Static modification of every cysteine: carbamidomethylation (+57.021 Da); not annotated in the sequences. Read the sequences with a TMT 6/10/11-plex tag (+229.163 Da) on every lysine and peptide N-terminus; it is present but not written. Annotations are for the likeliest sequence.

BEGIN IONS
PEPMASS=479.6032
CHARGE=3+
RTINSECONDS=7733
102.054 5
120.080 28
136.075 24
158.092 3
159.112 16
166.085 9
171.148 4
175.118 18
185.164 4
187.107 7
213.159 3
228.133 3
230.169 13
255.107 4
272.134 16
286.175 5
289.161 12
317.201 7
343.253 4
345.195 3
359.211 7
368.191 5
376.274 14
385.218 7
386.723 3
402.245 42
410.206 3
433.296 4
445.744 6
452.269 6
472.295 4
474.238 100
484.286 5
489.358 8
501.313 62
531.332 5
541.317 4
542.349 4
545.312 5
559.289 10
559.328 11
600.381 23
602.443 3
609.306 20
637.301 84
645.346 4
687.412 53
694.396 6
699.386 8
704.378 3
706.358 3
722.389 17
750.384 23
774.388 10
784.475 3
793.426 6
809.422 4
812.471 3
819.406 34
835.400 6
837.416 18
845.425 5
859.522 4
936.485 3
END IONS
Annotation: 474.24 = b2; 637.30 = b3; 501.31 = y4; 687.41 = y6; 402.25 = y3; 819.41 = b5-H2O; 136.08 = Imm-Y; 600.38 = y5; 750.38 = b4; 609.31 = a3; 175.12 = y1; 837.42 = b5; 722.39 = a4; 159.11 = internal SV-CO; 272.13 = y2-NH3; 230.17 = whole tag; 289.16 = y2; 187.11 = internal SV; 359.21 = b1; 385.22 = y3-NH3; 286.18 = internal SVV; 102.05 = Imm-E; 484.29 = y4-NH3; 185.16 = internal VL-CO; 809.42 = a5; 228.13 = internal LN; 213.16 = internal VL; 936.49 = b6; 158.09 = y1-NH3
Candidate sequences:
- EDYLSVVLNR, 99%
Formula: C61[13C]4H106N15[15N]O20
Precursor mass error: +0.3 ppm
Backbone bonds with an ion: 9 of 9
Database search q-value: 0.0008
Taxon: Felis catus
Precursor neutral mass: 1435.788 Da
Residues the ladder does not order: none

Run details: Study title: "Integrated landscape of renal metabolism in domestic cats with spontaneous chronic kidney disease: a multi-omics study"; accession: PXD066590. Biological source: Felis catus. Sample details: material: kidney cortex. Enzyme: trypsin. The instrument used was Orbitrap Fusion Lumos.